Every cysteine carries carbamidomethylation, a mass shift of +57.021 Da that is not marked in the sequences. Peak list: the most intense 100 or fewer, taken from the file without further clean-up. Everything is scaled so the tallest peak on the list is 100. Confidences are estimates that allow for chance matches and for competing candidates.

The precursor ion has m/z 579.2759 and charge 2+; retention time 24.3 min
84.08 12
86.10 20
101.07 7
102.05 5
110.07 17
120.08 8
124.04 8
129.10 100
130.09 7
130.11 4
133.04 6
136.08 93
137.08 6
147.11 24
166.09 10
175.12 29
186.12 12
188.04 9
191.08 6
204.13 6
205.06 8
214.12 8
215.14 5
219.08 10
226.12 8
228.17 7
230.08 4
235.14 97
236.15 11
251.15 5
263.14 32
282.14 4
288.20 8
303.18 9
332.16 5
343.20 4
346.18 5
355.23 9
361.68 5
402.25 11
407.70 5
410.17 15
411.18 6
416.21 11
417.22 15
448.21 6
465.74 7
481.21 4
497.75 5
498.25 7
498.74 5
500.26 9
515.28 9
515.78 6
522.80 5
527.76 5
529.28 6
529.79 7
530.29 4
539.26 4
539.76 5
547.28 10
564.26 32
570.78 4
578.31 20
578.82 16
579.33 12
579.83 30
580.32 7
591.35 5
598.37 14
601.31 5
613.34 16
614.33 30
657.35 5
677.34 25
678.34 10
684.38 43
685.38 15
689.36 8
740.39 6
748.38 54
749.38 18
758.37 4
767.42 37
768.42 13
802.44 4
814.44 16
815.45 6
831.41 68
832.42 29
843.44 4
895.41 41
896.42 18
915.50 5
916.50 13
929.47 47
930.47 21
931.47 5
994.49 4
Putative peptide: YVM(ox)ALM(ox)NGAR (secure)
Mods: oxidation on M3 and oxidation on M6
Theoretical neutral mass: 1156.5369 Da
Share of listed intensity explained: 50%
Bond coverage: 8 of 9
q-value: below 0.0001
Observed mass: 1156.537 Da
Assigned peaks: Imm-L/I at 86.10, Imm-Y at 136.08, Imm-Y M+1 at 137.08, y1 at 175.12, a2 at 235.14, a2 M+1 at 236.15, b2 at 263.14, y3 at 303.18, internal M(ox)AL at 332.16, b3-CH4SO at 346.18, b3 at 410.17, b3 M+1 at 411.18, y8-CH4SO^2+ at 416.21, y4 at 417.22, y8^2+ at 448.21, y9-CH4SO^2+ at 465.74, b4 at 481.21, y9^2+ at 497.75, y5-CH4SO at 500.26, precursor-CH4SO^2+ at 547.28, y5 at 564.26, y6-CH4SO at 613.34, y6 at 677.34, y6 M+1 at 678.34, y7-CH4SO at 684.38, y7-CH4SO M+1 at 685.38, y7 at 748.38, y7 M+1 at 749.38, y8-CH4SO at 831.41, y8-CH4SO M+1 at 832.42, y8 at 895.41, y8 M+1 at 896.42

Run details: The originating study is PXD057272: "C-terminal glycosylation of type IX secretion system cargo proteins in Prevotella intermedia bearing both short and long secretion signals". Organism(s): Prevotella intermedia ATCC 25611 = DSM 20706. The sample: strain: ATCC 25611; medium: brain-heart infusion and tryptic soy broth with hemin, vitamin K and cysteine; time: 24 h growth. Enzyme used for proteolysis: trypsin. MS instrument: Orbitrap Fusion Lumos.